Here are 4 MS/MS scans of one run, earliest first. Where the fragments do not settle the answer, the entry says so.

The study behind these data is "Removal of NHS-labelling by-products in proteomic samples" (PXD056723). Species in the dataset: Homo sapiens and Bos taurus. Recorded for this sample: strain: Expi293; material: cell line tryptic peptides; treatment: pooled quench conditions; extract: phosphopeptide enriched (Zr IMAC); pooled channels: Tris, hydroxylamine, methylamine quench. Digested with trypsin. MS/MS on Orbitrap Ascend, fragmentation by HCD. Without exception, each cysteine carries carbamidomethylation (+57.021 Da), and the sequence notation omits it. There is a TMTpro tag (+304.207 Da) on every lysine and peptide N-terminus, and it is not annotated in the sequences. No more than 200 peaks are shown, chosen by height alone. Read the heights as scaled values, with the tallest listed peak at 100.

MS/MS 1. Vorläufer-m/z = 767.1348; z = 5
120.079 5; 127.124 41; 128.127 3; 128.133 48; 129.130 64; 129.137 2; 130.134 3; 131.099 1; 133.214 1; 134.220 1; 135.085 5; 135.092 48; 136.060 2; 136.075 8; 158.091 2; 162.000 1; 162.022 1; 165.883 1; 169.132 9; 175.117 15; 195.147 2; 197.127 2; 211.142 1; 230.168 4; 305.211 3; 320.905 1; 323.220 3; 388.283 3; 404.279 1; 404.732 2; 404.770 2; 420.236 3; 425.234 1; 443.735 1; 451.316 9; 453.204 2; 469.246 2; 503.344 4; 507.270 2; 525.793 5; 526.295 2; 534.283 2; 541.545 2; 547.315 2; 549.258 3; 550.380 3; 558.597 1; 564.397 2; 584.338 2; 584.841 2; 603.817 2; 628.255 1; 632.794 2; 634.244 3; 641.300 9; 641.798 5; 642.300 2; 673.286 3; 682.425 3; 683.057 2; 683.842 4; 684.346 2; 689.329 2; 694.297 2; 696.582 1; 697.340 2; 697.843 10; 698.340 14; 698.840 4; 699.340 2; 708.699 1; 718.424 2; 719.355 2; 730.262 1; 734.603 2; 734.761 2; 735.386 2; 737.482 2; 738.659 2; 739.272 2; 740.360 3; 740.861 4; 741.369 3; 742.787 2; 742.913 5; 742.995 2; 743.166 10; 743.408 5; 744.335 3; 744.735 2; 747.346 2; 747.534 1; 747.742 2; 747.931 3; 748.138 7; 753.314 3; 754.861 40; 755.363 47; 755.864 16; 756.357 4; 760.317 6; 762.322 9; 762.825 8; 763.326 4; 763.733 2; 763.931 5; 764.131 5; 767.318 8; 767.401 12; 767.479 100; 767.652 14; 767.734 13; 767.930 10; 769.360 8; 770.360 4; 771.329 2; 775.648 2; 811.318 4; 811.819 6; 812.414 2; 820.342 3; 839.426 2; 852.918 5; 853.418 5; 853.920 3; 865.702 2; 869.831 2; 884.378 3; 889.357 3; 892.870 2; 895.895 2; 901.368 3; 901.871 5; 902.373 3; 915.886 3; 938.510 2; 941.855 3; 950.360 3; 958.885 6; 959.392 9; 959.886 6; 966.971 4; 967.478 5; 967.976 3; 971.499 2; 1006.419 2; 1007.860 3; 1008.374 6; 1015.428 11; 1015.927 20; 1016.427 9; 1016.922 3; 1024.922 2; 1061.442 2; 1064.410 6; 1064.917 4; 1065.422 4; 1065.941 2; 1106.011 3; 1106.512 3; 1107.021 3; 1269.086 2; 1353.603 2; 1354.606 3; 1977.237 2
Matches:
* DSFDDRGPSLNPVLDYDHGSRS(+79.97)QESGYYDR (prob. 0.50)
* DSFDDRGPSLNPVLDYDHGS(+79.97)RSQESGYYDR (prob. 0.50)
Same sequence; the site is what is uncertain.
Observed mass: 3830.638 Da
Annotation, assuming the first:
  129.130 tag reporter
  128.133 tag reporter
  755.363 b_11^2 13C
  127.124 tag reporter
  754.861 b_11^2
  1015.927 y_17-98^2 13C
  755.864 b_11^2 13C2
  175.117 y_1
  698.340 b_10^2 13C
  1015.428 y_17-98^2
  697.843 b_10^2
  1016.427 y_17-98^2 13C2
  641.300 b_9^2
  959.392 y_16-98^2 13C
  762.322 y_13-98^2
  762.825 y_13-98^2 13C
  136.075 immonium Y
  769.360 b_4
  811.819 y_13^2 13C
  959.886 y_16-98^2 13C2
  1064.410 y_17^2
  958.885 y_16-98^2
  760.317 y_6
  120.079 immonium F
  901.871 y_15-98^2 13C
  853.418 b_13^2 13C
  764.131 precursor-17^5 13C2
  641.798 b_9^2 13C
  852.918 b_13^2
  967.478 b_15^2 13C
  763.931 precursor-17^5 13C
  1065.422 y_17^2 13C2
  1064.917 y_17^2 13C
  811.318 y_13^2
  763.326 y_13-98^2 13C2
  698.840 b_10^2 13C2
  770.360 b_4 13C
  966.971 b_15^2
  130.134 tag reporter
  305.211 intact tag
  853.920 b_13^2 13C2
  1106.512 b_17^2 13C
  884.378 b_5
  950.360 y_15^2
  549.258 b_7^2
  967.976 b_15^2 13C2
  741.369 a_4
  1107.021 b_17^2 13C2
  902.373 y_15-98^2 13C2
  1106.011 b_17^2
  420.236 b_1
  941.855 y_15-17^2
  128.127 tag reporter
  673.286 y_5
  901.368 y_15-98^2
  1007.860 y_16^2
  889.357 y_7
  1016.922 y_17-98^2 13C3
  699.340 b_10^2 13C3
  507.270 b_2
  689.329 b_10-17^2
  632.794 b_9-17^2
  742.787 y_12^2
  642.300 b_9^2 13C2
  763.733 precursor-17^5
  129.137 tag reporter
  453.204 y_3
  158.091 y_1-17
  425.234 int PVLD
  747.534 precursor-98^5

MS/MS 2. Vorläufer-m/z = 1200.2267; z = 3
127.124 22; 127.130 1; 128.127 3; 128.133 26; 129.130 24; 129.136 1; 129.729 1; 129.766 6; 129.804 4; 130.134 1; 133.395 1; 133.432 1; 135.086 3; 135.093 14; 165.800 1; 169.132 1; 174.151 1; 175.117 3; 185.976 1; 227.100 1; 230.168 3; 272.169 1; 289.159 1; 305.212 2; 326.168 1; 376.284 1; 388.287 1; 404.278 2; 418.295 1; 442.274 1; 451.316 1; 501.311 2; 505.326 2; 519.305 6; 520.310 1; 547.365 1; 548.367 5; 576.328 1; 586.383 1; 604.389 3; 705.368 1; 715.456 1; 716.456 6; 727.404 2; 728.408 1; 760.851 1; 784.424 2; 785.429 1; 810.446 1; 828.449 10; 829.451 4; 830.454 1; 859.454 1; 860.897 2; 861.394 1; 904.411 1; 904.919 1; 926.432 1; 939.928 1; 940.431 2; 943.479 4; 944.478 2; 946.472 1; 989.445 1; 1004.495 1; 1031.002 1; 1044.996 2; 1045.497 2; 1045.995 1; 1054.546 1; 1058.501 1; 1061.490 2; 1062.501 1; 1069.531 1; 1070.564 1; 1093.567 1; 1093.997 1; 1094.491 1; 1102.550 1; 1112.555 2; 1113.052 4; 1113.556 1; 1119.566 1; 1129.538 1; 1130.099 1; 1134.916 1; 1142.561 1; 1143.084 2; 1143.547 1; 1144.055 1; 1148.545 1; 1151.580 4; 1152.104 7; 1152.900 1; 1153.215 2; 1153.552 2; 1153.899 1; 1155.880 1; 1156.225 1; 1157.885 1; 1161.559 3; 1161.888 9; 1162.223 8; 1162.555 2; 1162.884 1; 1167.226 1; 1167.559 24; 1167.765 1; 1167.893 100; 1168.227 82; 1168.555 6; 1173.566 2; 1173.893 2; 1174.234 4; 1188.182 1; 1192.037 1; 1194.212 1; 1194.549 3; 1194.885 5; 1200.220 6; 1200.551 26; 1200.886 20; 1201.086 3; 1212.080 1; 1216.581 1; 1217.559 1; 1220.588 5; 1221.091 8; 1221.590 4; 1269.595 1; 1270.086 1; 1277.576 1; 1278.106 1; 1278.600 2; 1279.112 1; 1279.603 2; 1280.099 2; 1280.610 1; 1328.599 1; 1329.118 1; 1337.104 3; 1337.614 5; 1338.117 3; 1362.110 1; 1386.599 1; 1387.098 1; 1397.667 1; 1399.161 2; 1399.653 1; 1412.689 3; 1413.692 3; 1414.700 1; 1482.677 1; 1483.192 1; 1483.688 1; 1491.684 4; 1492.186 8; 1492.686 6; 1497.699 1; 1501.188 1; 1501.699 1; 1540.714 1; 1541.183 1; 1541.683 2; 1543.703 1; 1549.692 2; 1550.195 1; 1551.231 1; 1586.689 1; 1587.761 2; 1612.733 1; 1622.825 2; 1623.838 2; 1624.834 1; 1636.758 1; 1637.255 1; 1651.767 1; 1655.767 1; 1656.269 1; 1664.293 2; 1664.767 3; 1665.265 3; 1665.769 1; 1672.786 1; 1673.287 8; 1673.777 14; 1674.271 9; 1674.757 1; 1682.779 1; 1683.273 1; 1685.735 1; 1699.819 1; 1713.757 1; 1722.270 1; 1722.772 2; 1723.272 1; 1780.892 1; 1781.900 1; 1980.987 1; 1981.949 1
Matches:
* VDGETAS(+79.97)DSESRAESAPLPVSADDTPEVLNR (prob. 0.70)
* VDGET(+79.97)ASDSESRAESAPLPVSADDTPEVLNR (prob. 0.30)
Same sequence; the site is what is uncertain.
Observed mass: 3597.658 Da
Annotation, assuming the first:
  128.133 tag reporter
  129.130 tag reporter
  1167.559 precursor-98^3
  127.124 tag reporter
  828.449 y_7
  1492.186 y_29-98^2 13C
  1221.091 y_23^2 13C
  1200.220 precursor^3
  519.305 b_2
  1492.686 y_29-98^2 13C2
  1220.588 y_23^2
  1337.614 b_24-98^2 13C
  1194.885 precursor-17^3 13C
  1491.684 y_29-98^2
  829.451 y_7 13C
  1113.052 y_21^2 13C
  1221.590 y_23^2 13C2
  943.479 y_8
  1413.692 y_13 13C
  175.117 y_1
  1412.689 y_13
  1194.549 precursor-17^3
  1337.104 b_24-98^2
  1338.117 b_24-98^2 13C2
  128.127 tag reporter
  1622.825 y_15
  1112.555 y_21^2
  1045.497 b_18-98^2 13C
  1623.838 y_15 13C
  404.278 b_1
  1061.490 b_8-98
  1044.996 b_18-98^2
  944.478 y_8 13C
  501.311 y_4
  1279.603 y_24^2 13C3
  940.431 b_16-98^2 13C
  305.212 intact tag
  1278.600 y_24^2 13C
  860.897 b_14-98^2
  727.404 y_6
  1113.556 y_21^2 13C2
  1062.501 b_8-98 13C
  705.368 b_4
  1278.106 y_24^2
  130.134 tag reporter
  1781.900 y_17 13C
  129.136 tag reporter
  1279.112 y_24^2 13C2
  1655.767 b_29^2
  939.928 b_16-98^2
  861.394 b_14-98^2 13C
  946.472 b_7-98
  1216.581 y_11
  376.284 a_1
  1277.576 b_10-98
  1780.892 y_17
  1212.080 y_23-17^2
  1194.212 precursor-18^3
  520.310 b_2 13C
  1045.995 b_18-98^2 13C2
  326.168 int PEV
  728.408 y_6 13C
  1656.269 b_29^2 13C
  1192.037 b_20^2
  1328.599 b_23^2
  830.454 y_7 13C2
  904.411 b_15-98^2
  1414.700 y_13 13C2
  1129.538 y_10
  1058.501 y_9
  1980.987 y_19
  1624.834 y_15 13C2
  760.851 b_12-98^2
  289.159 y_2
  810.446 y_7-18
  1269.595 y_24-17^2
  576.328 b_3
  904.919 b_15-98^2 13C
  127.130 tag reporter

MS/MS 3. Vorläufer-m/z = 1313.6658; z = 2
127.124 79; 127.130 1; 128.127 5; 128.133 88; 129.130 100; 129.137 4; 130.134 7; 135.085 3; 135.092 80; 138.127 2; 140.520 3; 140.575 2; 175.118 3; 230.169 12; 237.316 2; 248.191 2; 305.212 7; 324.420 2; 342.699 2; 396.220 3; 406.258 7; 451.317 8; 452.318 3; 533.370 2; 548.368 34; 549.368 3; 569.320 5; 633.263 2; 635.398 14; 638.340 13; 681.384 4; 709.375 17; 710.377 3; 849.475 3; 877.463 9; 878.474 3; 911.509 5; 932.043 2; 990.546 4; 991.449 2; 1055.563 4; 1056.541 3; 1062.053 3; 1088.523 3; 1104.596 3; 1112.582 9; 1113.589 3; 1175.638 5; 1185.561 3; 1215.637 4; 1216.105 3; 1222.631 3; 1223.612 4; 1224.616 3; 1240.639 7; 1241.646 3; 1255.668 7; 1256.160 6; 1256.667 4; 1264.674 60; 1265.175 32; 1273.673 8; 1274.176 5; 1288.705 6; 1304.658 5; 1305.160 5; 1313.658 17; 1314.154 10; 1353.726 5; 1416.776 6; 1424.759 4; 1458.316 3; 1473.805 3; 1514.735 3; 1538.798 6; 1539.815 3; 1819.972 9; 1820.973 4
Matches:
* TYS(+79.97)APAINAIQGGSFESPK (prob. 0.99)
Chemical formula: C102[13C]14H183N24[15N]4O38P
Error: -6.3 ppm
Observed mass: 2625.317 Da
Annotation:
  129.130 tag reporter
  128.133 tag reporter
  127.124 tag reporter
  1264.674 precursor-98^2
  548.368 y_2
  1265.175 precursor-98^2 13C
  709.375 b_4-98
  1313.658 precursor^2
  635.398 y_3
  638.340 b_3-98
  1314.154 precursor^2 13C
  1819.972 y_15
  1112.582 y_8
  877.463 b_6-98
  451.317 y_1
  305.212 intact tag
  130.134 tag reporter
  1240.639 y_9
  406.258 b_1
  1416.776 b_11-98
  1538.798 y_12
  1288.705 b_10-98
  1305.160 precursor-18^2 13C
  128.127 tag reporter
  1353.726 y_10
  1175.638 b_9-98
  1304.658 precursor-18^2
  911.509 y_5
  569.320 b_2
  1820.973 y_15 13C
  1223.612 y_9-17
  1055.563 y_7
  1424.759 y_11
  990.546 b_7-98
  129.137 tag reporter
  1104.596 b_8-98
  1088.523 b_7
  1222.631 y_9-18
  452.318 y_1 13C
  1514.735 b_11
  1241.646 y_9 13C
  1113.589 y_8 13C
  710.377 b_4-98 13C
  878.474 b_6-98 13C
  1062.053 y_18-98^2
  549.368 y_2 13C
  1224.616 y_9-17 13C
  396.220 int PAIN
  127.130 tag reporter

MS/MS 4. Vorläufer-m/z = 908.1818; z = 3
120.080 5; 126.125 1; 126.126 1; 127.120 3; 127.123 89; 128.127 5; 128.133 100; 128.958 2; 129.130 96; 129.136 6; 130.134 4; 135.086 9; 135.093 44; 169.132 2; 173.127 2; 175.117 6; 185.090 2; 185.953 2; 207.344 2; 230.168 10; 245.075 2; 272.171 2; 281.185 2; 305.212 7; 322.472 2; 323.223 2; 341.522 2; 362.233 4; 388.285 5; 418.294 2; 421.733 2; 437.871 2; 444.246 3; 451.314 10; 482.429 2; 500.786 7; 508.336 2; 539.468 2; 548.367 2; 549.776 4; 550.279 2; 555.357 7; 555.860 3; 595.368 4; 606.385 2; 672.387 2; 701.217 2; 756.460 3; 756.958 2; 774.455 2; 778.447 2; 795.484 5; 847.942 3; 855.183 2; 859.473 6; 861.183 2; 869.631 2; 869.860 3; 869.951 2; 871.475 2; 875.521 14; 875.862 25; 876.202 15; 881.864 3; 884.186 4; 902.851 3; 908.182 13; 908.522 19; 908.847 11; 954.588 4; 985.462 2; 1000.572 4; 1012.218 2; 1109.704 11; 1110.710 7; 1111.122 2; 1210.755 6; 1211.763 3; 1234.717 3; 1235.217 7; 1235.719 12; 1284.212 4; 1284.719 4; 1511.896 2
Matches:
* GIS(+79.97)QTNLITTVTPEKK (prob. 0.70)
* GISQT(+79.97)NLITTVTPEKK (prob. 0.25)
Same sequence; the site is what is uncertain.
Observed mass: 2721.524 Da
Annotation, assuming the first:
  128.133 tag reporter
  129.130 tag reporter
  127.123 tag reporter
  875.862 precursor-98^3 13C
  908.522 precursor^3 13C
  876.202 precursor-98^3 13C2
  875.521 precursor-98^3
  908.182 precursor^3
  1109.704 y_4
  451.314 y_1
  305.212 intact tag
  1110.710 y_4 13C
  555.357 y_4^2
  129.136 tag reporter
  1210.755 y_5
  128.127 tag reporter
  362.233 b_1
  1000.572 b_7-98
  130.134 tag reporter
  555.860 y_4^2 13C
  1211.763 y_5 13C
  756.460 y_8^2
  127.120 tag reporter
  985.462 b_6
  672.387 b_4-98
  756.958 y_8^2 13C
  126.126 tag reporter
  126.125 tag reporter